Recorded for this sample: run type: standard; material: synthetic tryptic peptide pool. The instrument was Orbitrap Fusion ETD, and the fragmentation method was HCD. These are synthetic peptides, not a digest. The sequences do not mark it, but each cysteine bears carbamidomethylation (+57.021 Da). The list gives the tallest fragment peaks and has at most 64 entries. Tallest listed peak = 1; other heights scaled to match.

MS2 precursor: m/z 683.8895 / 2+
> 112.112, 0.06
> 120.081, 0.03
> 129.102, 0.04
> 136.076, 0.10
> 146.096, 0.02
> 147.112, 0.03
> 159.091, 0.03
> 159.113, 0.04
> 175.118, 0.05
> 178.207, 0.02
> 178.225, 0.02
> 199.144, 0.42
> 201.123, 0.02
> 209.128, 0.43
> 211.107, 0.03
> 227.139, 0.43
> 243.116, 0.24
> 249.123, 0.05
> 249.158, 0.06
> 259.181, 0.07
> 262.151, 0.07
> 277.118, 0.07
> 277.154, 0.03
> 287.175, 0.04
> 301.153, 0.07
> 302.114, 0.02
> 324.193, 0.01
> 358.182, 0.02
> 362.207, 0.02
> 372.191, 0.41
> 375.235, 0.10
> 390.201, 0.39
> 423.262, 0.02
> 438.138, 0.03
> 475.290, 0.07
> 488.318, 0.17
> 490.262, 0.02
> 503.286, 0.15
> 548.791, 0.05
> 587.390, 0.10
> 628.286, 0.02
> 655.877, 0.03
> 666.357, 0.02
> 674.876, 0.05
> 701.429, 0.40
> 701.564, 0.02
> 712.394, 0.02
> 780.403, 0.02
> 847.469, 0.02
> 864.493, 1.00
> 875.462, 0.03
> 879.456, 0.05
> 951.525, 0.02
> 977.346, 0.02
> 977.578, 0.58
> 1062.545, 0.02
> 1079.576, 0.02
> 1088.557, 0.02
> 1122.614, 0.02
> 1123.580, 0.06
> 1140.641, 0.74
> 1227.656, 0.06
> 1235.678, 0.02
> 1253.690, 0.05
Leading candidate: (+26.02)-ISYLYNVLLSR (80%)
Neutral mass: 1365.764 Da
Marked peaks:
> 112.112, 0.06 a1
> 120.081, 0.03 ?
> 129.102, 0.04 ?
> 136.076, 0.10 imm Y
> 146.096, 0.02 ?
> 147.112, 0.03 ?
> 159.091, 0.03 ?
> 159.113, 0.04 ?
> 175.118, 0.05 y1
> 178.207, 0.02 ?
> 178.225, 0.02 ?
> 199.144, 0.42 a2
> 201.123, 0.02 LS internal
> 209.128, 0.43 b2-H2O
> 211.107, 0.03 ?
> 227.139, 0.43 b2
> 243.116, 0.24 ?
> 249.123, 0.05 ?
> 249.158, 0.06 YL-CO internal
> 259.181, 0.07 ?
> 262.151, 0.07 y2
> 277.118, 0.07 ?
> 277.154, 0.03 YL internal
> 287.175, 0.04 ?
> 301.153, 0.07 ?
> 302.114, 0.02 ?
> 324.193, 0.01 ?
> 358.182, 0.02 ?
> 362.207, 0.02 a3
> 372.191, 0.41 b3-H2O
> 375.235, 0.10 y3
> 390.201, 0.39 b3
> 423.262, 0.02 ?
> 438.138, 0.03 ?
> 475.290, 0.07 a4
> 488.318, 0.17 y4
> 490.262, 0.02 LYNV internal
> 503.286, 0.15 b4
> 548.791, 0.05 ?
> 587.390, 0.10 y5
> 628.286, 0.02 ?
> 655.877, 0.03 ?
> 666.357, 0.02 b5
> 674.876, 0.05 prec-H2O²⁺
> 701.429, 0.40 y6
> 701.564, 0.02 ?
> 712.394, 0.02 ?
> 780.403, 0.02 ?
> 847.469, 0.02 y7-NH3
> 864.493, 1.00 y7
> 875.462, 0.03 ?
> 879.456, 0.05 b7
> 951.525, 0.02 ?
> 977.346, 0.02 ?
> 977.578, 0.58 y8
> 1062.545, 0.02 ?
> 1079.576, 0.02 ?
> 1088.557, 0.02 ?
> 1122.614, 0.02 ?
> 1123.580, 0.06 ?
> 1140.641, 0.74 y9
> 1227.656, 0.06 ?
> 1235.678, 0.02 ?
> 1253.690, 0.05 ?